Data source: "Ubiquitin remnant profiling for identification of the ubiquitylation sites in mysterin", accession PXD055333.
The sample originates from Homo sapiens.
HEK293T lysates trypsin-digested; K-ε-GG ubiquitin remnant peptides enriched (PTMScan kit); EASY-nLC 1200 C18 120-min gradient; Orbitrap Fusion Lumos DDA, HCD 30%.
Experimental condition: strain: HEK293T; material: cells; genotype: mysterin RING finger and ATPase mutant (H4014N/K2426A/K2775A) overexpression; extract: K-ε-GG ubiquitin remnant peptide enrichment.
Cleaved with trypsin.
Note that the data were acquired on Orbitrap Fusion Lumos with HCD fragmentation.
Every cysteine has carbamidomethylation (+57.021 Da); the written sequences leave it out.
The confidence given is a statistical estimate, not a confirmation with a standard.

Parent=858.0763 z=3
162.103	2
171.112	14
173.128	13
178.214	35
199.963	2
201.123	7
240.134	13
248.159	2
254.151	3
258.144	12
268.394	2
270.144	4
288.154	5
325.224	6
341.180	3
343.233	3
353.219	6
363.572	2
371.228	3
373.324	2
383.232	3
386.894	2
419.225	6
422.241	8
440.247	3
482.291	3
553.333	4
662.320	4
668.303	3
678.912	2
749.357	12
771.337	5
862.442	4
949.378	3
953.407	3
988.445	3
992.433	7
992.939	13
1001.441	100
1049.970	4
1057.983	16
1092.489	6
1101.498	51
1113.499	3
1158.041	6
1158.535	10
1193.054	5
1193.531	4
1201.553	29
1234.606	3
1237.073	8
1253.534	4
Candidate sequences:
1. VAAESCK[+114.0429]ADVVELLLSHADCDR 60%
2. none of these 40%
Peak assignments:
| m/z | ion |
|---|---|
| 1101.498 | y18²⁺ |
| 1201.553 | y20²⁺ |
| 1057.983 | y17²⁺ |
| 171.112 | b2 |
| 1237.073 | y21²⁺ |
| 1193.054 | y20-NH3²⁺ |